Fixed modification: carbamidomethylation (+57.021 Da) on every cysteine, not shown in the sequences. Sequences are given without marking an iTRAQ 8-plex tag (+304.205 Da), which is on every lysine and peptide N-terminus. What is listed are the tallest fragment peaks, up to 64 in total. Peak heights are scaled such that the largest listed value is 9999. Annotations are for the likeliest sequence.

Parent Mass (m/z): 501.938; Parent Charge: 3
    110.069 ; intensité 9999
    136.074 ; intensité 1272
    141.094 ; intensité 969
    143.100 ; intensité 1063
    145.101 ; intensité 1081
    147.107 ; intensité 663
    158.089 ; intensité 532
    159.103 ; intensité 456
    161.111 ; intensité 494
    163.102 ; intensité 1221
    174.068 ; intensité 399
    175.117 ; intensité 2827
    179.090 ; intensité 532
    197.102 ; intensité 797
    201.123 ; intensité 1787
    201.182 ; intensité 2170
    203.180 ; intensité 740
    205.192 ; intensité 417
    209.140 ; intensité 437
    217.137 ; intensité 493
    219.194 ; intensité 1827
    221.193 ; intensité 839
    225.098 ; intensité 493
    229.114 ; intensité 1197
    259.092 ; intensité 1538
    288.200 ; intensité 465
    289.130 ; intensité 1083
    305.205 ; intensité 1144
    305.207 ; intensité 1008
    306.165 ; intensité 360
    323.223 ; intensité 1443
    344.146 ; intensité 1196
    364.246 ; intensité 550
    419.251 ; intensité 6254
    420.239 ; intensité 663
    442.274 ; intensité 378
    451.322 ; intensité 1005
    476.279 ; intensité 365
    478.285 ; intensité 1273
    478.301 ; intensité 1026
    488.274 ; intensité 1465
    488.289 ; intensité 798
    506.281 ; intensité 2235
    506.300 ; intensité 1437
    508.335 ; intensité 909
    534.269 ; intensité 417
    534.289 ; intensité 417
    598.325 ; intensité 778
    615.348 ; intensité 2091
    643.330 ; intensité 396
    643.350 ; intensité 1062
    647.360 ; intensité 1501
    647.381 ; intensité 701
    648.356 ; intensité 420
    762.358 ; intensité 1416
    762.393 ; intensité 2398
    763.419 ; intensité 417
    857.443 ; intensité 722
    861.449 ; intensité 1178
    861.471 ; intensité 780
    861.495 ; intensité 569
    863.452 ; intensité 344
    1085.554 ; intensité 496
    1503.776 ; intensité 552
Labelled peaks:
y(1) +R	175.12
y(2) +M	306.17
y(4) +DL	534.27
y(5) +I	647.36
y(6) +D	762.39
y(7) +V	861.45
b(1) +N	419.25
b(2) +S	506.28
b(3) +H	643.35
b(5) +VD	857.44
b(7) +ID	1085.55
y(2)-17	289.13
b(2)-18	488.27
a(2)	478.30
a(3)	615.35
SH-28 internal	197.10
SH internal	225.10
DID internal	344.15
immonium H	110.07
Top hit: NSHVDIDLMR [confident, 99%]
Modifications: only the fixed ones; Molecular formula: C56[13C]7H106N19[15N]O20S; Calculated mass: 1502.7818 Da; Intensity explained: 50%; Bond coverage: 9 of 9; Measured neutral mass: 1502.792 Da; Order taken from the database: none

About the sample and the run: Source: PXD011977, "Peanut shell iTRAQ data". Species sampled: Arachis hypogaea. The sample: run type: fraction series; material: shell; extract: high-pH reversed-phase peptide fraction; itraq channels: mixed treatment conditions. Proteolysis was carried out with trypsin. The mass spectrometer used for acquisition was TripleTOF 5600.